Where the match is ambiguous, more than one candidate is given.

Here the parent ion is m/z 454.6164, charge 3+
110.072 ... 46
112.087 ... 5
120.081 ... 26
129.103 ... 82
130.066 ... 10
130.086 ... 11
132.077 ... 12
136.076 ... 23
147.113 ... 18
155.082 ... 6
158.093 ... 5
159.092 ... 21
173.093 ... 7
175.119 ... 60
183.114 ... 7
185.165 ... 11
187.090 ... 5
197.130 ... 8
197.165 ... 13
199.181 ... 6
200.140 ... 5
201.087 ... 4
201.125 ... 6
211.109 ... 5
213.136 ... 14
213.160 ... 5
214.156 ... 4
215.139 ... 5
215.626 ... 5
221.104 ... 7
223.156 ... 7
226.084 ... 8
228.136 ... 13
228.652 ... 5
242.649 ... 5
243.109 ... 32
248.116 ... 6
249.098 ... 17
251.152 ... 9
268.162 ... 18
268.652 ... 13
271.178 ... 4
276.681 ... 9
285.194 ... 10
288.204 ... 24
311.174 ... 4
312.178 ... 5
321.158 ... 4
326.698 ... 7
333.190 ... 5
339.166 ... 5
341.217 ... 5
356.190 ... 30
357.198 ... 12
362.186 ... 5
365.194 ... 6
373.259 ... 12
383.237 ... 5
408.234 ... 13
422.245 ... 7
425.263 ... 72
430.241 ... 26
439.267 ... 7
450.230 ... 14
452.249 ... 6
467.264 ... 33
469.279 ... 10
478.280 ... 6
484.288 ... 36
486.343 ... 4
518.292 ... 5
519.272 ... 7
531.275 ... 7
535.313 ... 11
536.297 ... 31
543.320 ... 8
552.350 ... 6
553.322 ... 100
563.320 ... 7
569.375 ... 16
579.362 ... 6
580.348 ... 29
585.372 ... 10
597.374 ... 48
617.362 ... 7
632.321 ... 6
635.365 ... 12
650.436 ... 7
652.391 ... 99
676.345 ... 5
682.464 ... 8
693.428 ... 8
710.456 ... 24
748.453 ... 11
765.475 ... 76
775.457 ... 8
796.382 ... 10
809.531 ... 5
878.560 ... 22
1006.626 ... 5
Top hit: KLNQILVQHIR
How sure: 0.99
Modified residues: none
Monoisotopic mass: 1360.8303 Da
Precursor error: -2.1 ppm
Share of listed intensity explained: 62%
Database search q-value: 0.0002
Order taken from the database: K1-N3
What each peak is: H immonium (110.072), R-NH3 immonium (112.087), y1-NH3 (158.093), y1 (175.119), internal LV-CO (185.165), internal LN-CO (200.140), y3(2+) (213.136), internal LV (213.160), internal HI-CO (223.156), internal LN (228.136), b4(2+) (242.649), internal NQ (243.109), internal HI (251.152), y4-NH3(2+) (268.652), y2-NH3 (271.178), y2 (288.204), y5(2+) (326.698), internal LVQ (341.217), internal VQH (365.194), y6(2+) (383.237), y3-NH3 (408.234), y3 (425.263), b4-NH3 (467.264), internal LNQI (469.279), internal LVQH (478.280), b4 (484.288), y4-H2O (535.313), y4-NH3 (536.297), y4 (553.322), a5 (569.375), b5-H2O (579.362), b5-NH3 (580.348), b5 (597.374), y5-NH3 (635.365), y5 (652.391), a6 (682.464), b6-NH3 (693.428), b6 (710.456), y6-NH3 (748.453), y6 (765.475), b7 (809.531), y7 (878.560), y8 (1006.626)
Looks chimeric with: RVM(ox)QTWLPASR [z=3] - y3 (333.190), y4 (430.241), b4 (531.275), b5 (632.321)

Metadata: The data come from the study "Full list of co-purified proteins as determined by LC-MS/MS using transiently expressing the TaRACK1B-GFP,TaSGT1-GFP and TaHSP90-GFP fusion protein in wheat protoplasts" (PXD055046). Derived from Triticum aestivum. The enzyme used for digestion was trypsin. The fragmentation method was HCD.